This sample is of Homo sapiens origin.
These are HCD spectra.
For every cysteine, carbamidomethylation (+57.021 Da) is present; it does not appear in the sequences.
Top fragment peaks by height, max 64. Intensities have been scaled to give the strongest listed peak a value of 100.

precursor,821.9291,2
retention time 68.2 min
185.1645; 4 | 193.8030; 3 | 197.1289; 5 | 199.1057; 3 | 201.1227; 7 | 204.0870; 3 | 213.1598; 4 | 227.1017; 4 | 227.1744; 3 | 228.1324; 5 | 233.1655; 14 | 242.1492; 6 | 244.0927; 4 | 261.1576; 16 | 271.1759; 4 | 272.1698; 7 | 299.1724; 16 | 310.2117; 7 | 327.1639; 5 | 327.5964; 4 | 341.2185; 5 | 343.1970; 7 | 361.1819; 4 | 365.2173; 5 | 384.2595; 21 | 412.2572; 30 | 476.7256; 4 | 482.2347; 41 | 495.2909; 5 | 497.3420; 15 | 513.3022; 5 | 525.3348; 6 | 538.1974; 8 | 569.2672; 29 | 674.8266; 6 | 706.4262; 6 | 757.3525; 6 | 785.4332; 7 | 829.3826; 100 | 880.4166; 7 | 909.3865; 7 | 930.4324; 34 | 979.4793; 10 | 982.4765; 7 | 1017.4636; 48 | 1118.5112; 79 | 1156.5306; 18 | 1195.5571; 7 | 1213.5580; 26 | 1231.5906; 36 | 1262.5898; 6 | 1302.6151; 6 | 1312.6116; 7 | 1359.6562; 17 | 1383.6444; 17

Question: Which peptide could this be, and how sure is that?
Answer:
#1 GLLGALTSTPYSPTQH (0.99)

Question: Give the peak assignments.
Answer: 199.1057 is int(TP) | 227.1744 is int(LL) | 242.1492 is int(LGA) | 327.1639 is int(PTQ) | 341.2185 is b4 | 343.1970 is int(GALT) | 384.2595 is a5 | 412.2572 is b5 | 482.2347 is y4 | 497.3420 is a6 | 525.3348 is b6 | 569.2672 is y5 | 829.3826 is y7 | 930.4324 is y8 | 1017.4636 is y9 | 1118.5112 is y10 | 1231.5906 is y11 | 1359.6562 is y13

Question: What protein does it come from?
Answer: CYFIP-related Rac1 interactor B (CYRIB, Q9NUQ9), residues 106 to 121.

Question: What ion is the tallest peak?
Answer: Peak at m/z 829.3826, assigned y7: the last 7 residues (PYSPTQH), charge 1+.

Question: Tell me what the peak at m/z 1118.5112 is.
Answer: At m/z 1118.5112: y10, corresponding to the last 10 residues (TSTPYSPTQH), charge 1+.

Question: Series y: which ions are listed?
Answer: y4, y5, y7, y8, y9, y10, y11 and y13.